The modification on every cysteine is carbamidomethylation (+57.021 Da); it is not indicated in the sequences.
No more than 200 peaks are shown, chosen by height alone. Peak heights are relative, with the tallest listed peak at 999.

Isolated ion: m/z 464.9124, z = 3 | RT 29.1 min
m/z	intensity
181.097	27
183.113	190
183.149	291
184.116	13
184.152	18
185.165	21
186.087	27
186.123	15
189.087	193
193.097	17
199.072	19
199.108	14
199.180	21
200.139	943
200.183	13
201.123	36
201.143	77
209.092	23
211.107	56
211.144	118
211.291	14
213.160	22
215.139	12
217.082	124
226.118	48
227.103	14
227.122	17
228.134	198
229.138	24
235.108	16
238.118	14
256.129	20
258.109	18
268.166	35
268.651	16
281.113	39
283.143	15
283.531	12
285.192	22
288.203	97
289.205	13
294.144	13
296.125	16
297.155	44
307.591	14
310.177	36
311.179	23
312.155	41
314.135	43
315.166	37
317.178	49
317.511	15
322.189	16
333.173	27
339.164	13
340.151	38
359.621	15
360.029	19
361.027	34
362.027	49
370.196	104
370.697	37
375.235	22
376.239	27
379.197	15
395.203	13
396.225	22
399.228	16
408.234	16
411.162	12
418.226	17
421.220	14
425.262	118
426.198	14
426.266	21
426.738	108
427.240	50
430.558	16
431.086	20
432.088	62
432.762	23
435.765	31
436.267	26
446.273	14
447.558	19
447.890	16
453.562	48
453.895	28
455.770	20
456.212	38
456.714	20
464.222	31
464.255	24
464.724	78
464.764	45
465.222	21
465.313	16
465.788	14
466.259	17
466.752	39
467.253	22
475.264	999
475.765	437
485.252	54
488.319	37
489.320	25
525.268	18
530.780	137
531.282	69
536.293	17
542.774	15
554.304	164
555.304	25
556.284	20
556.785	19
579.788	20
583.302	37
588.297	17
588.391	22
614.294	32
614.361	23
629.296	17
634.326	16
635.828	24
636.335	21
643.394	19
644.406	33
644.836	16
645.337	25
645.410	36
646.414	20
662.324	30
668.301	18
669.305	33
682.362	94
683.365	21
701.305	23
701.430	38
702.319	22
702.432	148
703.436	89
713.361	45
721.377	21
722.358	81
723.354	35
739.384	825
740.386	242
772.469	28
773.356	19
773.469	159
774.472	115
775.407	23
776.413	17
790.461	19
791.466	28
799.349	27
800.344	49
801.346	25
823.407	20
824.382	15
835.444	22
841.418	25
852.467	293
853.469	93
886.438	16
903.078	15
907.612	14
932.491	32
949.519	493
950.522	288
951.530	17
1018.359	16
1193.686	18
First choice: NLSEPLGQEHIR
How sure: very strong
Precursor error: -0.3 ppm; Matched intensity: 72%; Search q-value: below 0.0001; Protein match: Mmc1 C-terminal domain-containing protein (CTHT_0065250, G0SG69); Organism: Chaetomium thermophilum; Observed mass: 1391.715 Da
Annotation: y_2 288.20 | y_3 425.26 | y_4 554.30 | y_5 682.36 | y_6 739.38 | y_6++ 370.20 | y_7 852.47 | y_7++ 426.74 | y_8 949.52 | y_8++ 475.26 | y_10++ 583.30 | b_2 228.13 | b_3 315.17 | y_3-NH3 408.23 | y_4-H2O 536.29 | y_4-H2O++ 268.65 | y_5-NH3++ 333.17 | y_6-H2O 721.38 | y_6-NH3 722.36 | y_7-NH3 835.44 | y_7-NH3++ 418.23 | y_8-NH3 932.49 | y_8-NH3++ 466.75 | y_9-H2O++ 530.78 | b_2-NH3 211.11 | b_3-H2O 297.16 | b_4-H2O 426.20 | a_2 200.14 | internal-LS-H2O 183.11 | internal-PL-CO 183.15 | internal-GQ 186.09 | internal-SE-CO 189.09 | internal-SE-H2O 199.07 | internal-EP-CO 199.11 | internal-LS 201.12 | internal-EP-H2O 209.09 | internal-PL 211.14 | internal-SE 217.08 | internal-EP 227.10 | internal-QE 258.11 | internal-PLG 268.17 | internal-SEP-H2O 296.13 | internal-SEP 314.14 | internal-PLGQ 396.23 | internal-PLGQE 525.27 | internal-PLGQEH 662.32 | internal-LS-H2O 13C 184.12 | internal-PL-CO 13C 184.15 | a_2 13C 201.14 | b_2 13C 229.14 | y_2 13C 289.21 | y_6++ 13C 370.70 | y_3 13C 426.27 | y_7++ 13C 427.24 | y_8-NH3++ 13C 467.25 | y_8++ 13C 475.77 | y_9-H2O++ 13C 531.28 | y_4 13C 555.30 | y_5 13C 683.37 | y_6-NH3 13C 723.35 | y_6 13C 740.39 | y_7 13C 853.47 | y_8 13C 950.52 | y_8 13C2 951.53
Apparently also in the isolation window: GPAGGVITVR, charge 2, m/z 463.77; its peaks: b_3 226.12 | b_4 283.14 | y_3 375.24 | y_4 488.32 | y_6 644.41 | y_7 701.43 | y_8 772.47

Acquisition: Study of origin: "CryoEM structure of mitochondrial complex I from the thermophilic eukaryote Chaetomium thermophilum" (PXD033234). Source species: Thermochaetoides thermophila. Mitochondrial complex I was purified from the thermophilic fungus Chaetomium thermophilum for a cryo-EM structure study. A single proteomic run checks the protein composition of the purified complex. Recorded for this sample: material: purified mitochondrial complex I. Digestion protease: trypsin. The measurements used Orbitrap Fusion Lumos as the mass spectrometer and HCD for fragmentation.